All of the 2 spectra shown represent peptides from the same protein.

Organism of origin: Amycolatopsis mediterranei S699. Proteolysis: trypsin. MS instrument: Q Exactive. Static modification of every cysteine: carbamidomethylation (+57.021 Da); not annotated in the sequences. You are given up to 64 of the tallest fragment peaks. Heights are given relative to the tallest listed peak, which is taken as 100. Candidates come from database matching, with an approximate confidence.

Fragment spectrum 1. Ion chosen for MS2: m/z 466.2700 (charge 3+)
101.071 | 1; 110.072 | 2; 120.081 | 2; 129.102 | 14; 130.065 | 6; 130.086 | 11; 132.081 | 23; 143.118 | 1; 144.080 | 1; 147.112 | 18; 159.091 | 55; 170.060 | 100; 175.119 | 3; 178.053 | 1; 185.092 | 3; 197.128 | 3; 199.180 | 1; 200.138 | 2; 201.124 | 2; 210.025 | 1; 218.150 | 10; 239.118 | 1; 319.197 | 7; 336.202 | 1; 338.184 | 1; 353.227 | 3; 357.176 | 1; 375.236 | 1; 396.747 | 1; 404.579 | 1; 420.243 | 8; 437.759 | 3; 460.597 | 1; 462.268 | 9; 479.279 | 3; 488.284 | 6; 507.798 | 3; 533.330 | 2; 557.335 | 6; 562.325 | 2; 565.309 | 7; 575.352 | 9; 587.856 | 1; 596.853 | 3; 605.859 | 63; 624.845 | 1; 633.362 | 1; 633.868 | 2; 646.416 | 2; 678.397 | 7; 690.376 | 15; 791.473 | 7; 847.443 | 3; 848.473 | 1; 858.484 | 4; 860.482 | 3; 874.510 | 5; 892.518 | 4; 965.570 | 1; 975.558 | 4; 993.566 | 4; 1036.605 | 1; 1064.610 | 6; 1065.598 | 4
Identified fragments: 147.112 -> y1 +K, 218.150 -> y2 +A, 319.197 -> y3 +T, 420.243 -> y4 +T, 533.330 -> y5 +I, 646.416 -> y6 +L, 858.484 -> y8 +PD, 507.798 -> y9(2+) +R, 557.335 -> y10(2+) +V, 605.859 -> y11(2+) +P, 129.102 -> y1-H2O, 130.086 -> y1-NH3, 200.138 -> y2-H2O, 201.124 -> y2-NH3, 596.853 -> y11-H2O(2+), 847.443 -> b7-NH3, 460.597 -> prec-NH3(3+), 197.128 -> int(PV), 353.227 -> int(PVR), 565.309 -> int(PVRPD), 678.397 -> int(PVRPDL), 159.091 -> imm(W)
Sequence: WPVRPDLITTAK 99%

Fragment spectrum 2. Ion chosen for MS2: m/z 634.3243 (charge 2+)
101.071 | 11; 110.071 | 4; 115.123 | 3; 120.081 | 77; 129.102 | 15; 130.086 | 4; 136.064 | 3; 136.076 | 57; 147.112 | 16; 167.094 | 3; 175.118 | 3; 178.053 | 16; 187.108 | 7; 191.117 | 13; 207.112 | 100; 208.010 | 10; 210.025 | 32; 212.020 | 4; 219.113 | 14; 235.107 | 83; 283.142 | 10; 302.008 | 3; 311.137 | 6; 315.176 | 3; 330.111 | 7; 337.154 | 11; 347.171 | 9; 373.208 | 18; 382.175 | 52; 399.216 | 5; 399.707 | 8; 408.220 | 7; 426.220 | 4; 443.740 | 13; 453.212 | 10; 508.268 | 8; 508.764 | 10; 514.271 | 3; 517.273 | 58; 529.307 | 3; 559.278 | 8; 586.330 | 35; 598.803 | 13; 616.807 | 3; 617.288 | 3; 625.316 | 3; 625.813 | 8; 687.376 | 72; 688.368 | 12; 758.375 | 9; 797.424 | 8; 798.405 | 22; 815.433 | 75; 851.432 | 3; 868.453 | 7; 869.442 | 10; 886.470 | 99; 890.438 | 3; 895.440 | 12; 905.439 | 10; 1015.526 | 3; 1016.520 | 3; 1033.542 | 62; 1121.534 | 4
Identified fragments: 147.112 -> y1 +K, 373.208 -> y3 +PE, 529.307 -> y4 +R, 586.330 -> y5 +G, 687.376 -> y6 +T, 815.433 -> y7 +Q, 408.220 -> y7(2+), 886.470 -> y8 +A, 443.740 -> y8(2+), 1033.542 -> y9 +F, 517.273 -> y9(2+), 598.803 -> y10(2+) +Y, 235.107 -> b2 +AY, 382.175 -> b3 +F, 453.212 -> b4 +A, 895.440 -> b8, 1121.534 -> b10 +PE, 129.102 -> y1-H2O, 130.086 -> y1-NH3, 797.424 -> y7-H2O, 798.405 -> y7-NH3, 399.216 -> y7-H2O(2+), 399.707 -> y7-NH3(2+), 868.453 -> y8-H2O, 869.442 -> y8-NH3, 1015.526 -> y9-H2O, 1016.520 -> y9-NH3, 508.268 -> y9-H2O(2+), 508.764 -> y9-NH3(2+), 207.112 -> a2, 625.316 -> prec-H2O(2+), 625.813 -> prec-NH3(2+), 191.117 -> int(FA-CO), 219.113 -> int(FA), 283.142 -> int(YF-CO), 311.137 -> int(YF), 315.176 -> int(TGR), 347.171 -> int(FAQ), 101.071 -> imm(Q), 120.081 -> imm(F), 136.076 -> imm(Y)
Sequence: AYFAQTGRPEK 99%

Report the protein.
Adenosylmethionine-8-amino-7-oxononanoate transaminase (RAM_40360, A0A9R0UCZ0).

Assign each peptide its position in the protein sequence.
AYFAQTGRPEK (121-131), WPVRPDLITTAK (248-259).

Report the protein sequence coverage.
Together they cover 23 out of 422 residues (5%).